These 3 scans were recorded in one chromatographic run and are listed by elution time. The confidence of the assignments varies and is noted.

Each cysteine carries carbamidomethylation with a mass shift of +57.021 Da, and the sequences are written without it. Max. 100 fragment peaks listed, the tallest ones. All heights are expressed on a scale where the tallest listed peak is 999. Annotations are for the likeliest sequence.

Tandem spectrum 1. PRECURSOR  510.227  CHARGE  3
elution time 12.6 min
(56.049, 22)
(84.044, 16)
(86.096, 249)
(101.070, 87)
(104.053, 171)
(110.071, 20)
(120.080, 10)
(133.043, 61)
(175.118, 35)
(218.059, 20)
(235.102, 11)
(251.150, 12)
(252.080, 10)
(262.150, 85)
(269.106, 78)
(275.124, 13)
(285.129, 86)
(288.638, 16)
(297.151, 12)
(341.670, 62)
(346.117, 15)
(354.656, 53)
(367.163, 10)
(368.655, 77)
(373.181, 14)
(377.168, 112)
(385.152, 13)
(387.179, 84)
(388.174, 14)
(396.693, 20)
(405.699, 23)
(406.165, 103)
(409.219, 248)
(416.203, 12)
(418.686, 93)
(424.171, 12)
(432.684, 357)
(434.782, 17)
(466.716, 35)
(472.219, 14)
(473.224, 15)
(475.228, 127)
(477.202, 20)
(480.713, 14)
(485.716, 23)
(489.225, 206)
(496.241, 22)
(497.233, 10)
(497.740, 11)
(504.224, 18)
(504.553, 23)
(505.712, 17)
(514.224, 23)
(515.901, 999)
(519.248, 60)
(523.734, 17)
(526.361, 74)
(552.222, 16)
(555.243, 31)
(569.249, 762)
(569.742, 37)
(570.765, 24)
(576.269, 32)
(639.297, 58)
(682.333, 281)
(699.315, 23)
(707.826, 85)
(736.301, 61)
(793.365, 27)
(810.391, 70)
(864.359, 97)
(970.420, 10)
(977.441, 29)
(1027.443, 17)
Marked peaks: nothing assigned
Best hit: unidentified

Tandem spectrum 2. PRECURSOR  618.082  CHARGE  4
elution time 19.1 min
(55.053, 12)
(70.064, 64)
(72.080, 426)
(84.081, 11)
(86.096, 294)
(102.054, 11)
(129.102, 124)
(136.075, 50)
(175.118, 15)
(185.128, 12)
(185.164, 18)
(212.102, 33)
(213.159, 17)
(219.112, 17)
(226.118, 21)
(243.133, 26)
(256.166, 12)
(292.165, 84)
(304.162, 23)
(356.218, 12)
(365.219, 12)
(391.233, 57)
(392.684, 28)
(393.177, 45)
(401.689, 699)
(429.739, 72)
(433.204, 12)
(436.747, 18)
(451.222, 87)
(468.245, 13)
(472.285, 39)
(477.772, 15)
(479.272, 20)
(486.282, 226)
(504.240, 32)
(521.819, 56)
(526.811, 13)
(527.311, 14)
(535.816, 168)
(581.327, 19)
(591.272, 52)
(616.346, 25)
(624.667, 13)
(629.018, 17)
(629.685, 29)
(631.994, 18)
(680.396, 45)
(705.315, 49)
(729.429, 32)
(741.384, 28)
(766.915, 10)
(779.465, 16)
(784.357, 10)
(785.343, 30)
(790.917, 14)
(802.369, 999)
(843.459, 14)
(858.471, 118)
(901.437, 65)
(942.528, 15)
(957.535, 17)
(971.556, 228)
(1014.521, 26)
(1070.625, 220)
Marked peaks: b2+ +YK at 292.165, b3+ +V at 391.233, b5+ +PQ at 616.346, b6+ +L at 729.429, b6++ at 365.219, b7+ +E at 858.471, b7++ at 429.739, b8+ +I at 971.556, b8++ at 486.282, b9+ +V at 1070.625, b9++ at 535.816, y1-H2O+ at 129.102, b8-NH3++ at 477.772, b9-H2O++ at 526.811, internal-IV-CO at 185.164, internal-PN at 212.102, internal-IV at 213.159, internal-PQ at 226.118, internal-LE at 243.133, internal-LEI at 356.218, internal-PQLE at 468.245, internal-PQLEI at 581.327, internal-PQLEIV at 680.396, Imm-P at 70.064, Imm-V at 72.080, Imm-K-NH3 at 84.081, Imm-L/I at 86.096, Imm-E at 102.054, Imm-Y at 136.075, b9-H2O++ isotope at 527.311
Best hit: YKVPQLEIVPNSAEERLHSMK picked at isotope +1, probability 80%; other, probability 20%

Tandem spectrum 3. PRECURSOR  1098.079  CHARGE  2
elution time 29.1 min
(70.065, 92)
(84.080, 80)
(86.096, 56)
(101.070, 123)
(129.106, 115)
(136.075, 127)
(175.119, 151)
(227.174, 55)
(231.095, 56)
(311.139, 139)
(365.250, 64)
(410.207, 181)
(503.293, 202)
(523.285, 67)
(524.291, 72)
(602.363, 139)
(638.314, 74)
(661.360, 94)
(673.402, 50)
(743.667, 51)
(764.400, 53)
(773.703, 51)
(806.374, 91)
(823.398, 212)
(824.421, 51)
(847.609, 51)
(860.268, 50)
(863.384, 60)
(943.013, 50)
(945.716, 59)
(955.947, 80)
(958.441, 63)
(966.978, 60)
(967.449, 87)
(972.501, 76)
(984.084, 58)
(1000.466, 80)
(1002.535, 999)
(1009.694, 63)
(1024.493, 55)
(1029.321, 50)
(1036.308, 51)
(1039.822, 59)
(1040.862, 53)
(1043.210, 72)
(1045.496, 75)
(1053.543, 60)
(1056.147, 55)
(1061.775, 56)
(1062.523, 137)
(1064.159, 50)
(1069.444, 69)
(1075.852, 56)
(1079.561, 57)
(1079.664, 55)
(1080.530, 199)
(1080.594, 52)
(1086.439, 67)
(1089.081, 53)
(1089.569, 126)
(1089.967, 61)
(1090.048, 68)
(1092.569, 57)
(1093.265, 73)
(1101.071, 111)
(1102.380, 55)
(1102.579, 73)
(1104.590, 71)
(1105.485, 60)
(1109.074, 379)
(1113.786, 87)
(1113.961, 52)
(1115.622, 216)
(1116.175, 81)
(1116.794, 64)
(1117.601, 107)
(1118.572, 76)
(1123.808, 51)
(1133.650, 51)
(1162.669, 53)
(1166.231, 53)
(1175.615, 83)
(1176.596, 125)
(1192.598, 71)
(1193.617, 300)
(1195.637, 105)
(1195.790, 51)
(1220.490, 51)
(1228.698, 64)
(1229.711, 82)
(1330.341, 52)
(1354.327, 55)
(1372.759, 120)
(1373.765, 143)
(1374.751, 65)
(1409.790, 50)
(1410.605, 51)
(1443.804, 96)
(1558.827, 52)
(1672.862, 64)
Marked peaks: y1+ +R at 175.119, y4+ +SQL at 503.293, y5+ +V at 602.363, y6+ +A at 673.402, y9+ +PTM at 1002.535, y10+ +I at 1115.622, y11+ +L at 1228.698, y13+ +GS at 1372.759, y14+ +A at 1443.804, y16+ +N(deam)N at 1672.862, y18++ +VL at 943.013, b2+ +YF at 311.139, b3+ +V at 410.207, b4+ +L at 523.285, b5+ +N(deam) at 638.314, b7+ +NA at 823.398, b9+ +GS at 967.449, b10+ +L at 1080.530, b11+ +I at 1193.617, b7-NH3+ at 806.374, b8-NH3+ at 863.384, b10-H2O+ at 1062.523, b11-H2O+ at 1175.615, b11-NH3+ at 1176.596, p-H2O++ at 1089.081, p-NH3++ at 1089.569, internal-LI at 227.174, Imm-P at 70.065, Imm-L/I at 86.096, Imm-Q at 101.070, Imm-Y at 136.075, y11+ isotope at 1229.711, y13+ isotope at 1373.765
Best hit: YFVLN(deam)NAGSLIPTMAVSQLR, probability 70%; YFVLNN(deam)AGSLIPTMAVSQLR, probability 25%
Too few site-determining ions to place the modification firmly.

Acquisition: The sample was digested using trypsin. These are CID spectra.